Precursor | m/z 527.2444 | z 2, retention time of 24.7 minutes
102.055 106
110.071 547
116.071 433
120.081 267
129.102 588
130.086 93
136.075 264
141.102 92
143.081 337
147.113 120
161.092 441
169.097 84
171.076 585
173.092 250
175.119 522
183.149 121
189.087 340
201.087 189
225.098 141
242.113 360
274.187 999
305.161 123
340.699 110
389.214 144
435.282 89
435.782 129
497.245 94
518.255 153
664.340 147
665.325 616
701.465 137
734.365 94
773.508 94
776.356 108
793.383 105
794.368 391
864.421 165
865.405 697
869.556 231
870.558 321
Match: STAEFQ(deam)DVR (secure)
Mods: deamidation on Q6 | Calculated mass: 1052.4775 Da | Precursor error: -3.0 ppm | Share of listed intensity explained: 57% | Cleavages seen: 7 of 8 | Source protein: A-kinase anchor protein 3 (AKAP3, O75969) | Precursor neutral mass: 1052.474 Da
Ions assigned:
102.055 106 Imm-E
110.071 547 unknown
116.071 433 unknown
120.081 267 Imm-F
129.102 588 unknown
130.086 93 unknown
136.075 264 unknown
141.102 92 unknown
143.081 337 unknown
147.113 120 unknown
161.092 441 a2+
169.097 84 unknown
171.076 585 b2-H2O+
173.092 250 internal TA
175.119 522 y1+
183.149 121 unknown
189.087 340 b2+
201.087 189 internal AE
225.098 141 unknown
242.113 360 b3-H2O+
274.187 999 y2+
305.161 123 unknown
340.699 110 unknown
389.214 144 y3+
435.282 89 unknown
435.782 129 unknown
497.245 94 unknown
518.255 153 y4+
664.340 147 unknown
665.325 616 y5+
701.465 137 unknown
734.365 94 unknown
773.508 94 unknown
776.356 108 y6-H2O+
793.383 105 unknown
794.368 391 y6+
864.421 165 unknown
865.405 697 y7+
869.556 231 unknown
870.558 321 unknown

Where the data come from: The sample was prepared from Homo sapiens. Experimental condition: material: ejaculated spermatozoa. Cleaved with trypsin. Frag. method: HCD.